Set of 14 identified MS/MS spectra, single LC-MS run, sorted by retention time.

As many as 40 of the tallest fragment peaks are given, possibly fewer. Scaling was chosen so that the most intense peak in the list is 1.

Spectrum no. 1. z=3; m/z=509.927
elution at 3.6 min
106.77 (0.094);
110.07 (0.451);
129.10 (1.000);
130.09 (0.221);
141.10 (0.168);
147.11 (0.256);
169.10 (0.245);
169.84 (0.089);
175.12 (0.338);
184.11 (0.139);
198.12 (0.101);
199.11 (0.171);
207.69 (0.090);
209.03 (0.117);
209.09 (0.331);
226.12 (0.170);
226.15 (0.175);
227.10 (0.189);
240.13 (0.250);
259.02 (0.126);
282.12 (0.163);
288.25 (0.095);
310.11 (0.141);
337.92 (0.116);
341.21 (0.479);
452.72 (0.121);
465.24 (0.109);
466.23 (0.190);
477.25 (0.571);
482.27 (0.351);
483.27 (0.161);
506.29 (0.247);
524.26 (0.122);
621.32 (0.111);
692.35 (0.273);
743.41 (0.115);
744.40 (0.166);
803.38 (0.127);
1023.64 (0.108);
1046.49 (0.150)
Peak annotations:
129.10 → y1-H2O
130.09 → y1-NH3
147.11 → y1
226.12 → b2-NH3
240.13 → internal PAA
465.24 → b5-NH3
482.27 → b5
506.29 → y5
621.32 → y6
692.35 → y7
803.38 → y8-NH3
1046.49 → y10
Possible sequences: {"NKPAAPEQADSSGKK": 0.90}
Formula: C63H106N20O24
Backbone bonds with an ion: 5 of 14

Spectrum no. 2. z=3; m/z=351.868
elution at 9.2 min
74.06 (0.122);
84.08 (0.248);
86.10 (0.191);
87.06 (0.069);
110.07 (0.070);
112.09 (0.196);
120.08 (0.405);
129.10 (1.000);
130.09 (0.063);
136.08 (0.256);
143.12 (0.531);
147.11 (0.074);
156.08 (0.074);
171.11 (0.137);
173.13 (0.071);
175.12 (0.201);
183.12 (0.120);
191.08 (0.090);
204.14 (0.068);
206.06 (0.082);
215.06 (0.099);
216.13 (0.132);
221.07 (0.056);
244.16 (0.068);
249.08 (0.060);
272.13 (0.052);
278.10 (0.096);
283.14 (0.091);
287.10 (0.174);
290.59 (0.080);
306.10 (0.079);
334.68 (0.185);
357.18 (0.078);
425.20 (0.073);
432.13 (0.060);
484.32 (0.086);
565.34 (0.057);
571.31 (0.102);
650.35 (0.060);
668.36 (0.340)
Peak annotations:
74.06 → y1^2+
84.08 → Imm-K-NH3
129.10 → y1-H2O
130.09 → y1-NH3
143.12 → a2
147.11 → y1
171.11 → b2
244.16 → y2
334.68 → y6^2+
425.20 → internal PPET
571.31 → y5
650.35 → y6-H2O
668.36 → y6
Possible sequences: {"AVSKPPETPK": 0.99}
Formula: C47H80N12O15
Backbone bonds with an ion: 5 of 9

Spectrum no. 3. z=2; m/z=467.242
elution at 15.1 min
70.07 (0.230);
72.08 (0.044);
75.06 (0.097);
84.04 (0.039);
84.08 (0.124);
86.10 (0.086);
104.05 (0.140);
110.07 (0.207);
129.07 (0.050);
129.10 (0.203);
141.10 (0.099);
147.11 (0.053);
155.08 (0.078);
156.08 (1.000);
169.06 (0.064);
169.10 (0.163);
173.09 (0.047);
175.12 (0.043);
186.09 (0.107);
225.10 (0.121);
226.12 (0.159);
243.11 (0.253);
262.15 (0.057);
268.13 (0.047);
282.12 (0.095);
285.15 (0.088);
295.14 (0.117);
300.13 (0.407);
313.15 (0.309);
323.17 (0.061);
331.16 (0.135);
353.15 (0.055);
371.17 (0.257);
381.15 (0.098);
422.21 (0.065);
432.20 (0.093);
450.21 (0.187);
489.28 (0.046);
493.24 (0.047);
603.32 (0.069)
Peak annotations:
84.04 → Imm-Q-NH3
84.08 → Imm-K-NH3
86.10 → Imm-L/I
104.05 → Imm-M
129.10 → y1-H2O
147.11 → y1
169.06 → b2-NH3
186.09 → b2
493.24 → y4
Possible sequences: {"GQAAITNMK": 0.90}
Formula: C38H68N12O13S
Backbone bonds with an ion: 3 of 8

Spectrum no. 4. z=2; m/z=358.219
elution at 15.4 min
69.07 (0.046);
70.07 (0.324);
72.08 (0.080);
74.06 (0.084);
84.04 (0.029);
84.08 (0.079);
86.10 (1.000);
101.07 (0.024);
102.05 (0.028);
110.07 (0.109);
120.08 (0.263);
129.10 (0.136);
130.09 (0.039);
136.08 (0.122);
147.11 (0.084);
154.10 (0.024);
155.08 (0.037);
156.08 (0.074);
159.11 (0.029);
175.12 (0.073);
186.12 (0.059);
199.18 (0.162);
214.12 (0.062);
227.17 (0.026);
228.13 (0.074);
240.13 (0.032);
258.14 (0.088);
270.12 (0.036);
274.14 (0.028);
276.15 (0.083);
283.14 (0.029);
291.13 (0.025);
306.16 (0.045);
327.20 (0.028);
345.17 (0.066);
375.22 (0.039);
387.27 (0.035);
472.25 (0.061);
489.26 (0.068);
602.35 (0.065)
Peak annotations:
72.08 → Imm-V
84.04 → Imm-E-H2O
84.08 → Imm-K-NH3
86.10 → Imm-L/I
102.05 → Imm-E
129.10 → y1-H2O
130.09 → y1-NH3
147.11 → y1
228.13 → b3
258.14 → y2-H2O
276.15 → y2
327.20 → b4
Possible sequences: {"AVGVLEK": 0.95}
Formula: C32H58N8O10
Backbone bonds with an ion: 4 of 6

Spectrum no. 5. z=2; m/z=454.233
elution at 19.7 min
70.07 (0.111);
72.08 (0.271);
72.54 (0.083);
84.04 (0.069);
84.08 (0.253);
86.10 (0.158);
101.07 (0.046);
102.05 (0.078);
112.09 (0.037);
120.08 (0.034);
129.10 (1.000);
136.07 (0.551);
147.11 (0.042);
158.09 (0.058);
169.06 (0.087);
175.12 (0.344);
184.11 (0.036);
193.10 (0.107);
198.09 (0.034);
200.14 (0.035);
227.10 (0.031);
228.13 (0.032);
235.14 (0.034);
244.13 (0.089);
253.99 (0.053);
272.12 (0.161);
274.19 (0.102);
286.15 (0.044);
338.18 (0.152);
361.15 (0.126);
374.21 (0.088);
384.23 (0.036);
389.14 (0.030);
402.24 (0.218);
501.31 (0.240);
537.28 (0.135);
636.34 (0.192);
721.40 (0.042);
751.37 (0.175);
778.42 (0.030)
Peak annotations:
72.08 → Imm-V
84.04 → Imm-E-H2O
101.07 → Imm-Q
102.05 → a1
112.09 → Imm-R-NH3
136.07 → Imm-Y
158.09 → y1-NH3
169.06 → b2-H2O
175.12 → y1
274.19 → y2
384.23 → y3-H2O
389.14 → b4-H2O
402.24 → y3
501.31 → y4
721.40 → y6
778.42 → y7
Possible sequences: {"EGGYVQVR": 0.99}
Formula: C39H62N12O13
Backbone bonds with an ion: 6 of 7

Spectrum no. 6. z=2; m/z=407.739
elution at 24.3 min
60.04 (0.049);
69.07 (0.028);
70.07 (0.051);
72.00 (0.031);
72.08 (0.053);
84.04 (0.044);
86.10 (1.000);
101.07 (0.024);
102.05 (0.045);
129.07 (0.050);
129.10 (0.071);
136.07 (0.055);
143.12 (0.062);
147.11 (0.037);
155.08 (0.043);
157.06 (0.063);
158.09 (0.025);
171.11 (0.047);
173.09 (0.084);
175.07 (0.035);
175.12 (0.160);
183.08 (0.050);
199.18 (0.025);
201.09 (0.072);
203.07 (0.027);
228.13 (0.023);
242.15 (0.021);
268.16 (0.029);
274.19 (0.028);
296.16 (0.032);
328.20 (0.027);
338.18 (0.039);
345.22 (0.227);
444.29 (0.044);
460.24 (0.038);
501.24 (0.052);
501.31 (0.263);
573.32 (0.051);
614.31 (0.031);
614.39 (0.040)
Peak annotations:
72.08 → Imm-V
84.04 → Imm-E-H2O
86.10 → Imm-L/I
102.05 → a1
143.12 → internal IG-CO
158.09 → y1-NH3
171.11 → internal IG
173.09 → a2
175.12 → y1
183.08 → b2-H2O
201.09 → b2
228.13 → internal GVA
242.15 → internal AIG
274.19 → y2
296.16 → b3-H2O
328.20 → y3-NH3
444.29 → y4
501.31 → y5
614.39 → y6
Possible sequences: {"EAIGVAVR": 0.90}
Formula: C35H63N11O11
Backbone bonds with an ion: 5 of 7

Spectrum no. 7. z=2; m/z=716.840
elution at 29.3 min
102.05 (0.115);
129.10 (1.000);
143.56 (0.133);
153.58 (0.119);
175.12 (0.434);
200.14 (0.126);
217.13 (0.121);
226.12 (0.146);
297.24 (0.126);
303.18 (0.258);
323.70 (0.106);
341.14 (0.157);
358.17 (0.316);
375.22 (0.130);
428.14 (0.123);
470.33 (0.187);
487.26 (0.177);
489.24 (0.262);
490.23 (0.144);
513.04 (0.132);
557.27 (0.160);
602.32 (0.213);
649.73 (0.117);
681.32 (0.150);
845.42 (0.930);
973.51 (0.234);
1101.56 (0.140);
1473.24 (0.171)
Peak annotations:
102.05 → Imm-E
175.12 → y1
200.14 → internal AK
303.18 → y2
487.26 → y8^2+
489.24 → y4
602.32 → y5
845.42 → y7
973.51 → y8
1101.56 → y10
Possible sequences: {"SDEGAKGWIGEQR": 0.99}
Formula: C60H93N19O22
Backbone bonds with an ion: 7 of 12

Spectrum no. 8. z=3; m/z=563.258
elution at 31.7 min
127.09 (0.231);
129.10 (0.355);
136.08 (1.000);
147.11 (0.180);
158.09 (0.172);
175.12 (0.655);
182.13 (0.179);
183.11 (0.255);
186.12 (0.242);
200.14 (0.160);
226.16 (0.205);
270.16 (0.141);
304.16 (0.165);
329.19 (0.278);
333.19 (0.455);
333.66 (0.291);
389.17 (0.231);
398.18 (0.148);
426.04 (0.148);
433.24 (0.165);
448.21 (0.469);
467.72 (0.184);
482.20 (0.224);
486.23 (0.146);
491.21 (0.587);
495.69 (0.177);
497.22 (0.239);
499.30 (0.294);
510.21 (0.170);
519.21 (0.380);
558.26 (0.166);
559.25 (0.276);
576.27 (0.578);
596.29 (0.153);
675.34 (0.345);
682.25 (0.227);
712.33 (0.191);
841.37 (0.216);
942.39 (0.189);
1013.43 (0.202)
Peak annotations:
136.08 → Imm-Y
158.09 → y1-NH3
175.12 → y1
333.19 → y3
448.21 → y4
558.26 → y5-H2O
559.25 → y5-NH3
576.27 → y5
675.34 → y6
942.39 → b9
1013.43 → b10
Possible sequences: {"YGTPHADEAAVQDASR": 0.90}
Formula: C70H106N22O27
Backbone bonds with an ion: 6 of 15

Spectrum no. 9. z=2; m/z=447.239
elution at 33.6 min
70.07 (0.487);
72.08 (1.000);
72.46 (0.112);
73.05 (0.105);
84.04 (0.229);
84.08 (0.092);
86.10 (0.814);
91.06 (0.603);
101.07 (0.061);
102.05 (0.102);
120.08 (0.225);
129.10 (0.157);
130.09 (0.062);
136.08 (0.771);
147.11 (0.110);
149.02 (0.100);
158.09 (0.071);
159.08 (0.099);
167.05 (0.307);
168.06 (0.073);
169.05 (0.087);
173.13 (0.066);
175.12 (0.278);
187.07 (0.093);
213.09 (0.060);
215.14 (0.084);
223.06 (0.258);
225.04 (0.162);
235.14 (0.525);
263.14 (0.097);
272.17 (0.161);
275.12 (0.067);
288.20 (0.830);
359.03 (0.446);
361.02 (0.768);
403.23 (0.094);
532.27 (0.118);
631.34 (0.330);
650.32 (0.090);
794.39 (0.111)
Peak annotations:
72.08 → Imm-V
84.04 → Imm-E-H2O
86.10 → Imm-L/I
102.05 → Imm-E
136.08 → Imm-Y
158.09 → y1-NH3
175.12 → y1
235.14 → a2
263.14 → b2
288.20 → y2
403.23 → y3
532.27 → y4
631.34 → y5
794.39 → y6
Possible sequences: {"VYVEDLR": 0.99}
Formula: C40H64N10O13
Backbone bonds with an ion: 6 of 6

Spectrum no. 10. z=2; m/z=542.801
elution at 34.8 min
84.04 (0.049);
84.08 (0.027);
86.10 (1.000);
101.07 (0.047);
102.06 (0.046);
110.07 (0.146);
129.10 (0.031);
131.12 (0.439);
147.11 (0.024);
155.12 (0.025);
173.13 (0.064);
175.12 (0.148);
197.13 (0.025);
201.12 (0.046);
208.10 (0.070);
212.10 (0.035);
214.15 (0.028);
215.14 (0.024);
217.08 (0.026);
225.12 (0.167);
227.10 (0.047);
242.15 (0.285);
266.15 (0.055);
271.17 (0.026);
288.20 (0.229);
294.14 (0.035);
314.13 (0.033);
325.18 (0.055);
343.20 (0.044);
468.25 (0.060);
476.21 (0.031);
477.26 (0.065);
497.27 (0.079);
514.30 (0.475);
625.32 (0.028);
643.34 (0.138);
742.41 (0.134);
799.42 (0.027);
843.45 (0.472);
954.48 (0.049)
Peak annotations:
84.04 → Imm-E-H2O
86.10 → Imm-L/I
101.07 → Imm-Q
102.06 → Imm-E
173.13 → internal TV-CO
175.12 → y1
201.12 → internal TV
214.15 → a2
225.12 → b2-NH3
227.10 → internal EP
242.15 → b2
271.17 → y2-NH3
288.20 → y2
325.18 → b3-H2O
343.20 → b3
477.26 → y8-H2O^2+
497.27 → y4-NH3
514.30 → y4
625.32 → y5-H2O
643.34 → y5
742.41 → y6
843.45 → y7
954.48 → y8-NH3
Possible sequences: {"LQTVEPEIR": 0.99}
Formula: C47H81N13O16
Backbone bonds with an ion: 6 of 8

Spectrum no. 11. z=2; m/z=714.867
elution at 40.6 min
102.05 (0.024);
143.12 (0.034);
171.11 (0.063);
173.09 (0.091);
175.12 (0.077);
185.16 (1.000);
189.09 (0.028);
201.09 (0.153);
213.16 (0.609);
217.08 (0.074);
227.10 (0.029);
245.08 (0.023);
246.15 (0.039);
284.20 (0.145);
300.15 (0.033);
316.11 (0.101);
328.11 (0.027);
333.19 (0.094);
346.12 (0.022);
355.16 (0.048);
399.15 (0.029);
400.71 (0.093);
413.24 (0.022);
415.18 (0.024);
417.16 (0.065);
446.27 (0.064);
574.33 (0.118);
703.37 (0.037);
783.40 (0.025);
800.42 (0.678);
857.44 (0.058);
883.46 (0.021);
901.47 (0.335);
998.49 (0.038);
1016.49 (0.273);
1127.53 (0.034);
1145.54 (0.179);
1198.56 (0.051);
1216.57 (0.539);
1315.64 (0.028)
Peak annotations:
102.05 → Imm-E
143.12 → internal VA-CO
171.11 → internal VA
173.09 → internal AE-CO
175.12 → y1
185.16 → a2
189.09 → internal DT-CO
201.09 → internal AE
213.16 → b2
217.08 → internal DT
227.10 → internal PE
245.08 → internal ED
246.15 → y2
284.20 → b3
300.15 → internal VAE
316.11 → internal AED
328.11 → internal EDT-H2O
333.19 → y3
346.12 → internal EDT
355.16 → internal PEQ
400.71 → y7^2+
413.24 → b4
415.18 → internal VAED
417.16 → internal AEDT
446.27 → y4
574.33 → y5
703.37 → y6
783.40 → y7-NH3
800.42 → y7
883.46 → y8-H2O
901.47 → y8
998.49 → y9-H2O
1016.49 → y9
1127.53 → y10-H2O
1145.54 → y10
1198.56 → y11-H2O
1216.57 → y11
1315.64 → y12
Possible sequences: {"IVAEDTPEQLSAR": 0.99}
Formula: C60H101N17O23
Backbone bonds with an ion: 12 of 12

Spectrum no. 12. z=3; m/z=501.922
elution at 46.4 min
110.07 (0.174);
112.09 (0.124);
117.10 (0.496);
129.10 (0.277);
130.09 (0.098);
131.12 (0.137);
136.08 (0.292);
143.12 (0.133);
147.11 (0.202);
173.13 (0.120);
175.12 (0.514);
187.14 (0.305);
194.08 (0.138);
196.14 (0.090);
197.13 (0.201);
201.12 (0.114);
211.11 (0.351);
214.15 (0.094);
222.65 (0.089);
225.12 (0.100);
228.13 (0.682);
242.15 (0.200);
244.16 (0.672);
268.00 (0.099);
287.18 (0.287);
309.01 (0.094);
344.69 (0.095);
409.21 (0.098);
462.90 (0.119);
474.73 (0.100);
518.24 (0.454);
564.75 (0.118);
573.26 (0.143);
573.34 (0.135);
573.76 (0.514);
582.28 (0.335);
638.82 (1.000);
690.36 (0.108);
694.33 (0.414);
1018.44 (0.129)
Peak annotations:
112.09 → Imm-R-NH3
175.12 → y1
211.11 → b2-NH3
214.15 → internal QI-CO
222.65 → y3^2+
228.13 → b2
242.15 → internal QI
287.18 → y4^2+
344.69 → y5^2+
409.21 → y6^2+
474.73 → y7^2+
518.24 → y8^2+
573.26 → y9-H2O^2+
573.34 → y4
573.76 → y9-NH3^2+
582.28 → y9^2+
638.82 → y10^2+
694.33 → y11-NH3^2+
Possible sequences: {"VQIQSMEDEIRR": 0.99}
Formula: C61H106N20O22S
Backbone bonds with an ion: 9 of 11

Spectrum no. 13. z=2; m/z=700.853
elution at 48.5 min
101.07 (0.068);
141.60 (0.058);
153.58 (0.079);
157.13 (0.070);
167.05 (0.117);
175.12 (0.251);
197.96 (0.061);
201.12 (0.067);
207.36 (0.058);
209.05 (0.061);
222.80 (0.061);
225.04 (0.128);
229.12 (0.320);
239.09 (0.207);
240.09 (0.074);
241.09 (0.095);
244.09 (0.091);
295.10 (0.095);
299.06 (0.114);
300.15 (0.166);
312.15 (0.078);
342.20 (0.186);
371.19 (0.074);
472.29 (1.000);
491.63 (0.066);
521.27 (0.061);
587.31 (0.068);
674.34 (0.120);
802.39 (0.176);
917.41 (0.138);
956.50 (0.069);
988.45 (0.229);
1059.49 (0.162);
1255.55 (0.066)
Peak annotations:
101.07 → Imm-Q
175.12 → y1
201.12 → a2
229.12 → b2
244.09 → internal DQ
300.15 → internal DLA
342.20 → b3
371.19 → internal DLAA
472.29 → y4
587.31 → y5
674.34 → y6
802.39 → y7
917.41 → y8
988.45 → y9
1059.49 → y10
Possible sequences: {"LDLAADQSDPSLR": 0.99}
Formula: C58H97N17O23
Backbone bonds with an ion: 9 of 12

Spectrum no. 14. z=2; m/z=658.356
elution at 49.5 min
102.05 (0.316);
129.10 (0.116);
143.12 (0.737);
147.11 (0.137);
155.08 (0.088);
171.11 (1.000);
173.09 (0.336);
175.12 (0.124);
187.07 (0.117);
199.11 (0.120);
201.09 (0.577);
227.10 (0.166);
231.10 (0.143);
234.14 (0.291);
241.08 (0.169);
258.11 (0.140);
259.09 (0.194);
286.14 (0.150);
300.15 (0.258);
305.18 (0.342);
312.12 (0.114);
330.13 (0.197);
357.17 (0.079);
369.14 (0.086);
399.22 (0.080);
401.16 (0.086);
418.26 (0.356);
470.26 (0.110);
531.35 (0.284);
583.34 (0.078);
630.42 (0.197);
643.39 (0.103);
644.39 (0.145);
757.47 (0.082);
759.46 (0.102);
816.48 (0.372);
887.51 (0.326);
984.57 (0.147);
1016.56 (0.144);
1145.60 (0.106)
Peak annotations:
102.05 → Imm-E
129.10 → y1-H2O
143.12 → a2
147.11 → y1
171.11 → b2
173.09 → internal AE-CO
187.07 → internal GE
201.09 → internal AE
231.10 → internal EE-CO
234.14 → y2
241.08 → internal EE-H2O
258.11 → internal EAG
259.09 → internal EE
286.14 → internal GEV
300.15 → b3
305.18 → y3
312.12 → internal AEE-H2O
330.13 → internal AEE
357.17 → internal AGEV
399.22 → internal GEVL
401.16 → internal AEEA
418.26 → y4
531.35 → y5
630.42 → y6
759.46 → y7
816.48 → y8
887.51 → y9
1016.56 → y10
1145.60 → y11
Possible sequences: {"VAEEAGEVLLASK": 0.99}
Formula: C57H98N14O21
Backbone bonds with an ion: 11 of 12

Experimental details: The sample under study is from Nitrospira moscoviensis. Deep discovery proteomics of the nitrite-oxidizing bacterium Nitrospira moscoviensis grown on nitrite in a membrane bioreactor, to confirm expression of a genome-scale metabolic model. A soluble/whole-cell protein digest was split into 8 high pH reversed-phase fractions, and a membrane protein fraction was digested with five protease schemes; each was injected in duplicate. The sample: run type: fraction series; strain: M-1; genome: NZ_CP011801.1; material: cells; medium: NOB mineral salts medium with nitrite; setting: membrane bioreactor, steady state; extract: soluble protein fraction, high pH reversed-phase fractionated; fraction: high pH fraction 2. The proteins had been digested by trypsin. Note that the instrument was Q Exactive.